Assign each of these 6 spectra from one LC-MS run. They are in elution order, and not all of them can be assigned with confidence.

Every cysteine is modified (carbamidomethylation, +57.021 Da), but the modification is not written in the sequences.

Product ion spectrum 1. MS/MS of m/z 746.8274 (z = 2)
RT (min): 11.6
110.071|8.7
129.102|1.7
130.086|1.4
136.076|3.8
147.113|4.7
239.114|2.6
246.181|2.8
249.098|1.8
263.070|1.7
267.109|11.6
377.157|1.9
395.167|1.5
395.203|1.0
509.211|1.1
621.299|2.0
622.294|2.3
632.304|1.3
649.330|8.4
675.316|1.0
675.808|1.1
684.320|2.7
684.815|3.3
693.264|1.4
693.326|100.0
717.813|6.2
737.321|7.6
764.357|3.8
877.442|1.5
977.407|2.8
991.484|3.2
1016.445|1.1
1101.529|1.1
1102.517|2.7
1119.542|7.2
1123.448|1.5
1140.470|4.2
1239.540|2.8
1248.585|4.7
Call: unknown

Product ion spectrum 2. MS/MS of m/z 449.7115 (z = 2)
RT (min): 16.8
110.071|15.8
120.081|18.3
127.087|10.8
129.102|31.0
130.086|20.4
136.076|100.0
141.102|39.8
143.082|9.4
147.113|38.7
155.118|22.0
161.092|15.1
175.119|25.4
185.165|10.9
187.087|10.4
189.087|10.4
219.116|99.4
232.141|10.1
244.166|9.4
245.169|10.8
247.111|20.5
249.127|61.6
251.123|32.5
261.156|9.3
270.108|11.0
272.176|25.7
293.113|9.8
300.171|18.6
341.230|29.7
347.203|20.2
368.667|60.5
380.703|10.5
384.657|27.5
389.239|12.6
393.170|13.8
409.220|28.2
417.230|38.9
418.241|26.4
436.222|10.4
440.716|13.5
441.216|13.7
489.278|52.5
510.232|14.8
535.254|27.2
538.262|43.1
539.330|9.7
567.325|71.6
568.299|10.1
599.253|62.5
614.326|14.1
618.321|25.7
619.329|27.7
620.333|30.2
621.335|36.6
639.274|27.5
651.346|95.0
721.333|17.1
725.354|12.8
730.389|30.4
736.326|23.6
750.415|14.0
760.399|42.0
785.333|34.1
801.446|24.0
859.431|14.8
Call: LWM(+31.99)AAM(+15.99)K, 40%
Matched peaks:
110.071|15.8 "unassigned"
120.081|18.3 "unassigned"
127.087|10.8 "unassigned"
129.102|31.0 "y1-H2O"
130.086|20.4 "y1-NH3"
136.076|100.0 "unassigned"
141.102|39.8 "unassigned"
143.082|9.4 "unassigned"
147.113|38.7 "y1"
155.118|22.0 "unassigned"
161.092|15.1 "unassigned"
175.119|25.4 "unassigned"
185.165|10.9 "unassigned"
187.087|10.4 "unassigned"
189.087|10.4 "unassigned"
219.116|99.4 "unassigned"
232.141|10.1 "unassigned"
244.166|9.4 "unassigned"
245.169|10.8 "unassigned"
247.111|20.5 "unassigned"
249.127|61.6 "unassigned"
251.123|32.5 "unassigned"
261.156|9.3 "unassigned"
270.108|11.0 "unassigned"
272.176|25.7 "a2"
293.113|9.8 "unassigned"
300.171|18.6 "b2"
341.230|29.7 "unassigned"
347.203|20.2 "unassigned"
368.667|60.5 "unassigned"
380.703|10.5 "unassigned"
384.657|27.5 "y6-NH3++"
389.239|12.6 "unassigned"
393.170|13.8 "y6++"
409.220|28.2 "unassigned"
417.230|38.9 "unassigned"
418.241|26.4 "unassigned"
436.222|10.4 "y4"
440.716|13.5 "unassigned"
441.216|13.7 "unassigned"
489.278|52.5 "unassigned"
510.232|14.8 "unassigned"
535.254|27.2 "y5-CH4SO"
538.262|43.1 "unassigned"
539.330|9.7 "unassigned"
567.325|71.6 "unassigned"
568.299|10.1 "unassigned"
599.253|62.5 "y5"
614.326|14.1 "unassigned"
618.321|25.7 "unassigned"
619.329|27.7 "unassigned"
620.333|30.2 "unassigned"
621.335|36.6 "unassigned"
639.274|27.5 "unassigned"
651.346|95.0 "unassigned"
721.333|17.1 "y6-CH4SO"
725.354|12.8 "unassigned"
730.389|30.4 "unassigned"
736.326|23.6 "unassigned"
750.415|14.0 "unassigned"
760.399|42.0 "unassigned"
785.333|34.1 "y6"
801.446|24.0 "unassigned"
859.431|14.8 "unassigned"

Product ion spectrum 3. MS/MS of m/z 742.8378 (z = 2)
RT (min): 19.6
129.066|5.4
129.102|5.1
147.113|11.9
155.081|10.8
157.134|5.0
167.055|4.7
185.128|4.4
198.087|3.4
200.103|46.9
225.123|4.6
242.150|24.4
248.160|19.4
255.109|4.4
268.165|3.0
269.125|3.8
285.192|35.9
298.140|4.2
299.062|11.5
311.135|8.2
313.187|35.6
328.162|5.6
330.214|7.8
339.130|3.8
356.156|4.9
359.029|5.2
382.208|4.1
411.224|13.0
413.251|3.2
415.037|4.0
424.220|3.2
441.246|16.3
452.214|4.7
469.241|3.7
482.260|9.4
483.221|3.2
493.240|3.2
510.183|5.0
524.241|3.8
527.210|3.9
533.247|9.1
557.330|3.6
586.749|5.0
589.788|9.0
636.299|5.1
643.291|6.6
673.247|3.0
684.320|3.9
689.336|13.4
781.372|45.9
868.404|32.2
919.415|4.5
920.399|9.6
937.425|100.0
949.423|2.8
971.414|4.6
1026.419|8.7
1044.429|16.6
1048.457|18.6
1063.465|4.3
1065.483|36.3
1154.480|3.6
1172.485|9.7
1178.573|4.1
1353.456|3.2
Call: unidentified

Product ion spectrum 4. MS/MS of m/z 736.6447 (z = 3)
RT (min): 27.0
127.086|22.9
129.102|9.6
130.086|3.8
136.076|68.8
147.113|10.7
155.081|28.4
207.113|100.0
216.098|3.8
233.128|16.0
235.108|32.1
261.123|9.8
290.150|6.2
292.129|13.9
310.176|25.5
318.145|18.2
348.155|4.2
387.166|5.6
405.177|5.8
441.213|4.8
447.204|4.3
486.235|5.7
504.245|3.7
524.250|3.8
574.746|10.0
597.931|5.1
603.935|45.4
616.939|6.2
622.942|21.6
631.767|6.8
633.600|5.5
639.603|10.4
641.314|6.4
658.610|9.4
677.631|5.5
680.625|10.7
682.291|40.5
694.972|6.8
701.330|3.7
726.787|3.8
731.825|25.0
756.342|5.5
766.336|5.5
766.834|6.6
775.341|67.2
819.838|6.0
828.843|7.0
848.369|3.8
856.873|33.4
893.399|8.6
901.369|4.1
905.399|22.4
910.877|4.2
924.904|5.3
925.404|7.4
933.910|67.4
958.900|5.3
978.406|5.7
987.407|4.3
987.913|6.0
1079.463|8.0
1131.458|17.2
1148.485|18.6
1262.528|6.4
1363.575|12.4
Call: AYGP(+15.99)YSVTNCGEHDTTEYK, 65%
Matched peaks:
127.086|22.9 "unassigned"
129.102|9.6 "y1-H2O"
130.086|3.8 "y1-NH3"
136.076|68.8 "immonium Y"
147.113|10.7 "y1"
155.081|28.4 "unassigned"
207.113|100.0 "a2"
216.098|3.8 "unassigned"
233.128|16.0 "unassigned"
235.108|32.1 "b2"
261.123|9.8 "unassigned"
290.150|6.2 "unassigned"
292.129|13.9 "b3"
310.176|25.5 "y2"
318.145|18.2 "unassigned"
348.155|4.2 "unassigned"
387.166|5.6 "b4-H2O"
405.177|5.8 "b4"
441.213|4.8 "unassigned"
447.204|4.3 "y7++"
486.235|5.7 "unassigned"
504.245|3.7 "unassigned"
524.250|3.8 "unassigned"
574.746|10.0 "unassigned"
597.931|5.1 "unassigned"
603.935|45.4 "unassigned"
616.939|6.2 "unassigned"
622.942|21.6 "unassigned"
631.767|6.8 "unassigned"
633.600|5.5 "unassigned"
639.603|10.4 "y16+++"
641.314|6.4 "y5"
658.610|9.4 "y17+++"
677.631|5.5 "unassigned"
680.625|10.7 "unassigned"
682.291|40.5 "unassigned"
694.972|6.8 "unassigned"
701.330|3.7 "unassigned"
726.787|3.8 "unassigned"
731.825|25.0 "unassigned"
756.342|5.5 "y6"
766.336|5.5 "unassigned"
766.834|6.6 "unassigned"
775.341|67.2 "unassigned"
819.838|6.0 "unassigned"
828.843|7.0 "unassigned"
848.369|3.8 "unassigned"
856.873|33.4 "unassigned"
893.399|8.6 "y7"
901.369|4.1 "unassigned"
905.399|22.4 "unassigned"
910.877|4.2 "unassigned"
924.904|5.3 "unassigned"
925.404|7.4 "unassigned"
933.910|67.4 "unassigned"
958.900|5.3 "y16++"
978.406|5.7 "y17-H2O++"
987.407|4.3 "y17++"
987.913|6.0 "y17++ M+1"
1079.463|8.0 "y9"
1131.458|17.2 "unassigned"
1148.485|18.6 "unassigned"
1262.528|6.4 "unassigned"
1363.575|12.4 "unassigned"

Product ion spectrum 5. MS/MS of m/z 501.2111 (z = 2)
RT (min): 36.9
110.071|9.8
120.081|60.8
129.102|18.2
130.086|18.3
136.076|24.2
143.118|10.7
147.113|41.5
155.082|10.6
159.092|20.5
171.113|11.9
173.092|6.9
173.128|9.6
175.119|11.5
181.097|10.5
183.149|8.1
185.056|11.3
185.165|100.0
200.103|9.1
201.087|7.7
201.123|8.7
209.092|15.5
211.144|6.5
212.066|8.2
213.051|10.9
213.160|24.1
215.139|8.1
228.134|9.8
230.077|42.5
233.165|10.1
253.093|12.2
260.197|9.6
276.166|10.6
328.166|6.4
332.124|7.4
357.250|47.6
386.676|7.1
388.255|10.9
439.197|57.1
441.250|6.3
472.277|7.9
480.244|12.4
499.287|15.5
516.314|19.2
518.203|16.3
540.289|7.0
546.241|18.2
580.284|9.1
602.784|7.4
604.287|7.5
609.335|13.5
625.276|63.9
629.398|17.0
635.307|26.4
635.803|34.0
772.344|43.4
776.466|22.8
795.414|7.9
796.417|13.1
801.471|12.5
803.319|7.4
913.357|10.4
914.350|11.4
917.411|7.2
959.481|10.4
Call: DNFWM(+31.99)TR, 90%
Matched peaks:
110.071|9.8 "unassigned"
120.081|60.8 "immonium F"
129.102|18.2 "unassigned"
130.086|18.3 "unassigned"
136.076|24.2 "unassigned"
143.118|10.7 "unassigned"
147.113|41.5 "unassigned"
155.082|10.6 "unassigned"
159.092|20.5 "immonium W"
171.113|11.9 "unassigned"
173.092|6.9 "unassigned"
173.128|9.6 "unassigned"
175.119|11.5 "y1"
181.097|10.5 "unassigned"
183.149|8.1 "unassigned"
185.056|11.3 "unassigned"
185.165|100.0 "unassigned"
200.103|9.1 "unassigned"
201.087|7.7 "unassigned"
201.123|8.7 "unassigned"
209.092|15.5 "unassigned"
211.144|6.5 "unassigned"
212.066|8.2 "b2-H2O"
213.051|10.9 "b2-NH3"
213.160|24.1 "unassigned"
215.139|8.1 "unassigned"
228.134|9.8 "unassigned"
230.077|42.5 "b2"
233.165|10.1 "unassigned"
253.093|12.2 "unassigned"
260.197|9.6 "unassigned"
276.166|10.6 "y2"
328.166|6.4 "unassigned"
332.124|7.4 "unassigned"
357.250|47.6 "unassigned"
386.676|7.1 "y5++"
388.255|10.9 "unassigned"
439.197|57.1 "y3"
441.250|6.3 "unassigned"
472.277|7.9 "unassigned"
480.244|12.4 "unassigned"
499.287|15.5 "unassigned"
516.314|19.2 "unassigned"
518.203|16.3 "unassigned"
540.289|7.0 "unassigned"
546.241|18.2 "unassigned"
580.284|9.1 "unassigned"
602.784|7.4 "unassigned"
604.287|7.5 "unassigned"
609.335|13.5 "unassigned"
625.276|63.9 "y4"
629.398|17.0 "unassigned"
635.307|26.4 "unassigned"
635.803|34.0 "unassigned"
772.344|43.4 "y5"
776.466|22.8 "unassigned"
795.414|7.9 "unassigned"
796.417|13.1 "unassigned"
801.471|12.5 "unassigned"
803.319|7.4 "unassigned"
913.357|10.4 "unassigned"
914.350|11.4 "unassigned"
917.411|7.2 "unassigned"
959.481|10.4 "unassigned"

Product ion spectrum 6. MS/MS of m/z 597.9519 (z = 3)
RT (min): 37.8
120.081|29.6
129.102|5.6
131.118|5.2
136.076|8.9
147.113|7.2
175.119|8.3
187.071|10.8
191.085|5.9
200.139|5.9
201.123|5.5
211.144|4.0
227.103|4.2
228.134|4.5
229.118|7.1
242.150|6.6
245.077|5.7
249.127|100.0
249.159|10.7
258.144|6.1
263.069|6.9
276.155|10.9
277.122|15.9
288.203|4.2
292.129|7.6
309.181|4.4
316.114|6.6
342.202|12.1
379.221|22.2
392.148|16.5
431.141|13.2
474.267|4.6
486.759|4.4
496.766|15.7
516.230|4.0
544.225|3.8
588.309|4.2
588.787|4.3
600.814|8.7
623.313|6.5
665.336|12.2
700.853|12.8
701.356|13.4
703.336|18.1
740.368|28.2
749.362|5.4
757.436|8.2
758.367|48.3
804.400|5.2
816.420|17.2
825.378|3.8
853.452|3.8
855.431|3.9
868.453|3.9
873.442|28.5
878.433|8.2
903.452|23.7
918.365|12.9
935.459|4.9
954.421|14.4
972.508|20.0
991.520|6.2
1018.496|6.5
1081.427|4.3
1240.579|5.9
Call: M(+31.99)LDAEDIVGTARPDEK, 85%
Matched peaks:
120.081|29.6 "unassigned"
129.102|5.6 "y1-H2O"
131.118|5.2 "unassigned"
136.076|8.9 "unassigned"
147.113|7.2 "y1"
175.119|8.3 "unassigned"
187.071|10.8 "int. DA"
191.085|5.9 "unassigned"
200.139|5.9 "unassigned"
201.123|5.5 "int. LD-CO"
211.144|4.0 "unassigned"
227.103|4.2 "unassigned"
228.134|4.5 "unassigned"
229.118|7.1 "int. LD"
242.150|6.6 "unassigned"
245.077|5.7 "int. ED"
249.127|100.0 "a2"
249.159|10.7 "unassigned"
258.144|6.1 "y2-H2O"
263.069|6.9 "unassigned"
276.155|10.9 "y2"
277.122|15.9 "b2"
288.203|4.2 "unassigned"
292.129|7.6 "unassigned"
309.181|4.4 "unassigned"
316.114|6.6 "int. DAE"
342.202|12.1 "unassigned"
379.221|22.2 "unassigned"
392.148|16.5 "b3"
431.141|13.2 "int. DAED"
474.267|4.6 "unassigned"
486.759|4.4 "y9++"
496.766|15.7 "unassigned"
516.230|4.0 "unassigned"
544.225|3.8 "unassigned"
588.309|4.2 "unassigned"
588.787|4.3 "unassigned"
600.814|8.7 "y11++"
623.313|6.5 "unassigned"
665.336|12.2 "y12++"
700.853|12.8 "y13++"
701.356|13.4 "y13++ M+1"
703.336|18.1 "unassigned"
740.368|28.2 "unassigned"
749.362|5.4 "y14-H2O++"
757.436|8.2 "unassigned"
758.367|48.3 "y14++"
804.400|5.2 "unassigned"
816.420|17.2 "y7"
825.378|3.8 "unassigned"
853.452|3.8 "unassigned"
855.431|3.9 "y8-H2O"
868.453|3.9 "unassigned"
873.442|28.5 "y8"
878.433|8.2 "unassigned"
903.452|23.7 "unassigned"
918.365|12.9 "unassigned"
935.459|4.9 "unassigned"
954.421|14.4 "unassigned"
972.508|20.0 "y9"
991.520|6.2 "unassigned"
1018.496|6.5 "unassigned"
1081.427|4.3 "unassigned"
1240.579|5.9 "unassigned"

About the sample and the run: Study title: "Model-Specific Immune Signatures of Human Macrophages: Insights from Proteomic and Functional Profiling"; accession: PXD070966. Sampled organism(s): Homo sapiens. The study compares the proteomes of primary human blood monocyte-derived macrophages with the macrophage-like cell line models THP-1 and BLaER1. Cells were left untreated or stimulated with IFN-gamma or IL-4 for 6, 24 or 48 hours and analysed by label-free proteomics alongside metabolic assays. These runs are primary macrophages from one donor, IFN-gamma-stimulated or untreated at 48 hours. Sample details: material: PBMC-derived macrophages; treatment: IFN-gamma; dose: 10 ng/mL; time: 48 h; medium: RPMI-1640 with 5% human serum and M-CSF. The proteins underwent trypsin digestion. Instrument: Orbitrap Exploris 480, HCD.